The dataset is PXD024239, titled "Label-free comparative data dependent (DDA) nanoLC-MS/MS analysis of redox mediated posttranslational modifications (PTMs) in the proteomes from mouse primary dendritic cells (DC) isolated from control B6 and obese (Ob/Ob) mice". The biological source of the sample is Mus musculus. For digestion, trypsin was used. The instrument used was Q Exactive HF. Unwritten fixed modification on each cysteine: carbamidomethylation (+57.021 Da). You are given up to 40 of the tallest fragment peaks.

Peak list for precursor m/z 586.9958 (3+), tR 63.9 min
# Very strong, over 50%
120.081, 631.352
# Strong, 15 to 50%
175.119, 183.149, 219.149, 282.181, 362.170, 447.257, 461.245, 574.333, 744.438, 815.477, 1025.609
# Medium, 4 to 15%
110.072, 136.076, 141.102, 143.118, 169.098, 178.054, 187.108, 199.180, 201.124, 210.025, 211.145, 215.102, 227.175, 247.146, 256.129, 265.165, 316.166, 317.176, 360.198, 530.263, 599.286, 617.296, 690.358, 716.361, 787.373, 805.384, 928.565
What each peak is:
F immonium	120.081
internal VS-18	169.098
y1	175.119
internal PL-28	183.149
internal VS	187.108
internal PL	211.145
internal VD	215.102
a2	219.149
b2	247.146
internal PLA	282.181
y3	360.198
b3	362.170
b4	461.245
b5-18	530.263
y5	574.333
b6-18	617.296
y6	631.352
b7-18	716.361
y7	744.438
y8	815.477
y9	928.565
y10	1025.609
Best match: FVDVSSVPLAIGLTGQR (almost certain, 99%)
Formula: C79H131N21O24; Calculated monoisotopic mass: 1757.9676 Da; Backbone bonds with an ion: 11 of 16; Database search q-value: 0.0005; From protein: RNA-binding protein 39 (Rbm39, Q8VH51); Location: 201-217; Measured neutral mass: 1757.966 Da; Cleavage: one end was not made by the enzyme